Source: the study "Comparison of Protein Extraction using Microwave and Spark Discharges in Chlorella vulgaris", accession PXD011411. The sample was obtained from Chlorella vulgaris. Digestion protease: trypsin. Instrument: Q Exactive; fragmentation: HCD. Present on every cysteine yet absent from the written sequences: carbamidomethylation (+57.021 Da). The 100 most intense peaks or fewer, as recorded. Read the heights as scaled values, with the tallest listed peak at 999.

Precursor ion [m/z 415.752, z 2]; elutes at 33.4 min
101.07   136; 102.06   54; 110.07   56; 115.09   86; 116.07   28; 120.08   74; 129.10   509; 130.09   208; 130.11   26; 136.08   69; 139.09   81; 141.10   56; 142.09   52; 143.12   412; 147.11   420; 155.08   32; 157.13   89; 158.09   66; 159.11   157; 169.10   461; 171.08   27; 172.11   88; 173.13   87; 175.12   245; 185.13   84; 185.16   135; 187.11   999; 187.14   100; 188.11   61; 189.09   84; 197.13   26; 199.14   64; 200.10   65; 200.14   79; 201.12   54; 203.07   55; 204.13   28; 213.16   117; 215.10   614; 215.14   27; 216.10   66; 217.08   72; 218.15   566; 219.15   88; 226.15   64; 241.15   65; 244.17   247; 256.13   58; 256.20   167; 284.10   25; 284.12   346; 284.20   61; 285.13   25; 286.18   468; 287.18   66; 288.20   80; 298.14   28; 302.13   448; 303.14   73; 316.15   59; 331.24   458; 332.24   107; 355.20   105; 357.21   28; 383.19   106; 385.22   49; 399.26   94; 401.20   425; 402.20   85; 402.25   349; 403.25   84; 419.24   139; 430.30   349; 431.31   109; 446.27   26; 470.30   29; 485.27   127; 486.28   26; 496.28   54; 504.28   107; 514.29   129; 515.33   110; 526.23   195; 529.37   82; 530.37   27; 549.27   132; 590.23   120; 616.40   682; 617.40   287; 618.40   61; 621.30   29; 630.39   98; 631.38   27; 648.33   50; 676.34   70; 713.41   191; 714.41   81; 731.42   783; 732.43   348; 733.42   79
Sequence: VDSVVIAK
Confidence: 0.99
Competing matches: nothing close
Modifications: none | Cleavages seen: 7 of 7 | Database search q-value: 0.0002 | Species: Chlorella vulgaris | Measured neutral mass: 829.489 Da
What each peak is: 147.11 -> y1, 218.15 -> y2, 331.24 -> y3, 430.30 -> y4, 529.37 -> y5, 616.40 -> y6, 731.42 -> y7, 215.10 -> b2, 302.13 -> b3, 401.20 -> b4, 129.10 -> y1-H2O, 130.09 -> y1-NH3, 200.14 -> y2-H2O, 201.12 -> y2-NH3, 357.21 -> y7-H2O^2, 284.12 -> b3-H2O, 383.19 -> b4-H2O, 187.11 -> a2, 157.13 -> int(IA-CO), 185.13 -> int(IA), 185.16 -> int(VI-CO), 199.14 -> int(VV), 203.07 -> int(DS), 213.16 -> int(VI), 284.20 -> int(VIA), 286.18 -> int(SVV), 399.26 -> int(SVVI), 130.11 -> y1-H2O+i, 188.11 -> a2+i, 216.10 -> b2+i, 219.15 -> y2+i, 285.13 -> b3-H2O+i, 287.18 -> int(SVV)+i, 303.14 -> b3+i, 332.24 -> y3+i, 402.20 -> b4+i, 431.31 -> y4+i, 530.37 -> y5+i, 617.40 -> y6+i, 618.40 -> y6+2i, 732.43 -> y7+i